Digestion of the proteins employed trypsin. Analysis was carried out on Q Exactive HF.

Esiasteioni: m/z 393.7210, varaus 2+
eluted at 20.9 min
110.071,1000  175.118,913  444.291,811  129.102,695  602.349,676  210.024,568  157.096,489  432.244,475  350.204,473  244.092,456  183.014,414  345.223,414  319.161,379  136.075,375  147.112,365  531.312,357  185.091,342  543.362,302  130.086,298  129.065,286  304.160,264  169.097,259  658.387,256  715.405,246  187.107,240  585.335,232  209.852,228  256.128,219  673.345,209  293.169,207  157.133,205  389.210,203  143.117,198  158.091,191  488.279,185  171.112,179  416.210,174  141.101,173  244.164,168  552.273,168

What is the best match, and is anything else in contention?
SPAVLGDK [99%]

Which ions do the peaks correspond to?
- 129.102: y1-H2O
- 130.086: y1-NH3
- 147.112: y1
- 157.096: a2
- 185.091: b2
- 256.128: b3
- 319.161: y3
- 350.204: y7(2+)
- 432.244: y4
- 531.312: y5
- 602.349: y6

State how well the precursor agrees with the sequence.
We calculate m/z 393.7214, so the error is -1.1 ppm.

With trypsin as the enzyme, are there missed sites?
No missed cleavages.